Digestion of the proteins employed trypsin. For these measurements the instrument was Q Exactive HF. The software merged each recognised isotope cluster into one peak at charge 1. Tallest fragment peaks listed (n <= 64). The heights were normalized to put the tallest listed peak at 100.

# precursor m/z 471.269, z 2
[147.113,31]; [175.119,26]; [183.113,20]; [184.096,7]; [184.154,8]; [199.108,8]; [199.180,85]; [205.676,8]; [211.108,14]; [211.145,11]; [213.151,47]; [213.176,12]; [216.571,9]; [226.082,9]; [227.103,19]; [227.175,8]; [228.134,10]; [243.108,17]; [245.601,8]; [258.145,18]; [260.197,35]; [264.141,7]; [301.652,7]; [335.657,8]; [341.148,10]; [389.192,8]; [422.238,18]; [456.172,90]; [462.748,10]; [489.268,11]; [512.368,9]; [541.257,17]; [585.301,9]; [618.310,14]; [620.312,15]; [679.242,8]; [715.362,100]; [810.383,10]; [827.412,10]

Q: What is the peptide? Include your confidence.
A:
* IIPENDIK	99%

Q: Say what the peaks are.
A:
147.113  y1
199.180  a2
227.175  b2
260.197  y2
341.148  int(PEN)
456.172  int(PEND)
489.268  y4
618.310  y5
715.362  y6

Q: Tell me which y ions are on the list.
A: y1, y2, y4, y5 and y6.

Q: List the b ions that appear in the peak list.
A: b2.

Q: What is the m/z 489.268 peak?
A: The annotation at m/z 489.268 is y4, which stands for the last 4 residues (NDIK), charge 1+.

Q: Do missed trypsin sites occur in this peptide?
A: None.